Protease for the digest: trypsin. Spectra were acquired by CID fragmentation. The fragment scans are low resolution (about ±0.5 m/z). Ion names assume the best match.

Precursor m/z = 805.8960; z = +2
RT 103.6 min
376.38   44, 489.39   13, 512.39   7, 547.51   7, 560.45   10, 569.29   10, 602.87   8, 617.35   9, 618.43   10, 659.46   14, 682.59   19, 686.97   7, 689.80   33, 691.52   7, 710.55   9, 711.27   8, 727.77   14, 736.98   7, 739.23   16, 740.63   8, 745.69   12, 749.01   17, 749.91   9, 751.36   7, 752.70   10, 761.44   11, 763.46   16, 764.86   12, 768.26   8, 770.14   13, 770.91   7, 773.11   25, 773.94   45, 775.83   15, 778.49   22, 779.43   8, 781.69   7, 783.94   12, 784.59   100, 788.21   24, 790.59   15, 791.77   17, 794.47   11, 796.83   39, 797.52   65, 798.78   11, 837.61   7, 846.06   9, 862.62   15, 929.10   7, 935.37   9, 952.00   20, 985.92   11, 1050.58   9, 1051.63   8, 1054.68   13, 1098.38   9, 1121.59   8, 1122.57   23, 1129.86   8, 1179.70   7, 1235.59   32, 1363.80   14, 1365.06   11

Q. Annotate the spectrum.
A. y1 = 376.38 | y2 = 489.39 | y3 = 560.45 | y4 = 659.46 | y10^2 = 711.27 | prec-18^2 = 796.83 | y6 or b7-17 = 935.37 | y7 = 1050.58 | b9 = 1122.57 | y8 = 1179.70 | b10 = 1235.59

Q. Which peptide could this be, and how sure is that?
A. [+42.0106]-M[+15.9949]LEEDM[+15.9949]EVAIK[+229.1629], near certain

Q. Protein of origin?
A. Ras-related protein Rab-23 (Rab23, P35288), residues 1 to 11.

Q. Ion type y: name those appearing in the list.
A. y1, y2, y3, y4, y7, y8 and y10.

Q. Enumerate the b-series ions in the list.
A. b9 and b10.

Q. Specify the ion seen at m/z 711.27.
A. That peak, m/z 711.27, is y10^2: the last 10 residues (LEEDMEVAIK), charge 2+.